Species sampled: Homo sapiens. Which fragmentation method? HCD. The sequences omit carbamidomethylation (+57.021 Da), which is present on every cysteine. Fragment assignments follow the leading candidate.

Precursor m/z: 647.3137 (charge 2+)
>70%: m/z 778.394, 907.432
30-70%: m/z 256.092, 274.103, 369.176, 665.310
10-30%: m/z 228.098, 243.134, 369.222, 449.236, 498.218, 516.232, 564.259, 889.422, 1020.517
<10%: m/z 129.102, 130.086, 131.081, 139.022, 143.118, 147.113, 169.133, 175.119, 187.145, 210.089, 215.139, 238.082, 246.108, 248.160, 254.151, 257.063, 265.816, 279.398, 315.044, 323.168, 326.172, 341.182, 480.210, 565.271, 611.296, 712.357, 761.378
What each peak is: 147.113 -> y1 | 248.160 -> y2 | 449.236 -> y4 | 564.259 -> y5 | 665.310 -> y6 | 778.394 -> y7 | 907.432 -> y8 | 1020.517 -> y9 | 274.103 -> b3 | 516.232 -> b5 | 129.102 -> y1-H2O | 130.086 -> y1-NH3 | 889.422 -> y8-H2O | 256.092 -> b3-H2O | 369.176 -> b4-H2O | 498.218 -> b5-H2O | 611.296 -> b6-H2O | 712.357 -> b7-H2O | 246.108 -> a3 | 187.145 -> internal TL-CO | 215.139 -> internal TL | 243.134 -> internal LE
Leading candidate: DGTLELTDSNTK (prob. 99%)
PTMs: none
Formula: C52H88N14O24
Precursor mass error: +2.5 ppm
Bond coverage: 8 of 11
Source protein: Protein 4.2 (EPB42, P16452)
Residues: 401-412
Neutral mass: 1292.613 Da
Order not fixed by the main ion series: D1-T3, S9-N10